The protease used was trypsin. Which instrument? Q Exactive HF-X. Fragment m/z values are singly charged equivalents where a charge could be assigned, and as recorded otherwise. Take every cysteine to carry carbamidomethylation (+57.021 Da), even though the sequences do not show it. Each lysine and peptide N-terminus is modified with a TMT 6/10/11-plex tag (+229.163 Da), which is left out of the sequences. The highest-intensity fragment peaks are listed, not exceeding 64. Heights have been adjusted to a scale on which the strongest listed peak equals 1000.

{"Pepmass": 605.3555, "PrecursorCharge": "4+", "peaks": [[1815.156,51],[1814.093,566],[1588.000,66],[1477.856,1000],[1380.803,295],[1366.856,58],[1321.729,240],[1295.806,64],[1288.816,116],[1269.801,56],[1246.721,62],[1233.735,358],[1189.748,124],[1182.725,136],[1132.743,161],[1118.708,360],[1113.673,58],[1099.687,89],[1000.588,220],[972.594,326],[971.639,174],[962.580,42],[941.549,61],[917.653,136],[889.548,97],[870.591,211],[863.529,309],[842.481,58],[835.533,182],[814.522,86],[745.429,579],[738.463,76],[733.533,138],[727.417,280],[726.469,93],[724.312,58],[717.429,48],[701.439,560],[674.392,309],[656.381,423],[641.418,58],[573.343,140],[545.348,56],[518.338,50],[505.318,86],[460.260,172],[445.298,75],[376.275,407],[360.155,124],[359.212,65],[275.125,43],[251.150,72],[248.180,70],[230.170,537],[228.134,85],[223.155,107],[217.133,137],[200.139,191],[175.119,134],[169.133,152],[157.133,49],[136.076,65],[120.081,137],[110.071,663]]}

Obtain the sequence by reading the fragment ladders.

The precursor m/z of 605.3555 at charge 4+ translates to a neutral mass of 2417.393 Da.

From a start of water plus a proton (19.018), the y ions read from the C-terminal end:
y1 376.275: +357.257 = K(+229.16)
y2 733.533: +357.258 = K(+229.16)
y3 870.591: +137.058 = H
y4 971.639: +101.048 = T
y5 1118.708: +147.069 = F
y6 1233.735: +115.027 = D
y7 1380.803: +147.068 = F
y8 1477.856: +97.053 = P
What remains between the final y ion and the whole peptide (MH+)? 940.54 = residues left unassigned

Stepping through the b ions from the N-terminus, beginning from a proton (1.007):
b1 359.212: +358.205 = E with the terminal +229.16
b2 460.260: +101.048 = T
b3 573.343: +113.083 = L/I
b4 674.392: +101.049 = T
b5 745.429: +71.037 = A
b6 842.481: +97.052 = P
b7 941.549: +99.068 = V

The matching sequence is ETITAPVPFDFTHKK, which has a calculated mass of 2417.393 Da. Telling L from I takes more than these masses.

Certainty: 99%
Marked peaks:
  376.28 y1
  733.53 y2
  870.59 y3
  971.64 y4
  1118.71 y5
  1233.74 y6
  1380.80 y7
  1477.86 y8
  359.21 b1
  460.26 b2
  573.34 b3
  674.39 b4
  745.43 b5
  842.48 b6
  941.55 b7
  656.38 b4-H2O
  727.42 b5-H2O
  545.35 a3
  717.43 a5
  360.16 internal PFD
  110.07 Imm-H
  120.08 Imm-F
  230.17 whole tag